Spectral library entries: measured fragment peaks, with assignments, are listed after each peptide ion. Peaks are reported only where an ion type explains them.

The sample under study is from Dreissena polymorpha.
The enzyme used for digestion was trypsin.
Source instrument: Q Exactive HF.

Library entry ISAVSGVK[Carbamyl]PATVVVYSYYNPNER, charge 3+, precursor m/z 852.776
* (183.112;1479) b2-18
* (201.123;1374) b2
* (251.102;878) int(YS)
* (254.149;2486) b3-18
* (272.159;1625) b3
* (343.232;1285) a4
* (369.212;1146) int(PATV)
* (371.227;1236) b4
* (468.280;1155) int(PATVV)
* (498.228;1848) y4-17
* (515.257;5244) y4
* (518.792;1343) b11-18^2
* (568.329;2225) b12-18^2
* (577.331;923) b12^2
* (614.350;1444) b7
* (629.299;5478) y5
* (768.424;914) b8-17
* (785.448;2534) b8
* (792.364;9125) y6
* (955.424;5253) y7
* (1036.576;1512) b11-18
* (1042.460;9999) y8
* (1135.645;890) b12-18
* (1153.654;1229) b12
* (1205.523;9633) y9
* (1304.588;4047) y10
* (1403.660;1858) y11
Match probability: 90%

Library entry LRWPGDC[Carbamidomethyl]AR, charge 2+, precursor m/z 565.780
* (86.097;2687) immonium L/I
* (112.087;975) immonium R-17
* (133.043;967) immonium C(cam)
* (158.092;1651) y1-17
* (159.092;2829) immonium W
* (175.119;4686) y1
* (229.131;766) y2-17
* (246.157;336) y2
* (253.166;9999) b2-17
* (270.192;5144) b2
* (338.148;1155) y6^2
* (363.185;291) b6^2
* (389.162;458) y3-17
* (406.186;7641) y3
* (428.280;331) a3
* (431.189;370) y7^2
* (456.272;1189) b3
* (500.724;765) y8-17^2
* (509.236;339) y8^2
* (521.211;398) y4
* (578.228;1358) y5
* (658.262;884) y6-17
* (675.288;8952) y6
* (725.372;6595) b6
* (843.353;283) y7-18
* (844.340;855) y7-17
* (861.369;5412) y7
* (885.407;883) b7
* (928.450;1342) a8
* (956.438;310) b8
* (1000.447;776) y8-17
Match probability: 99%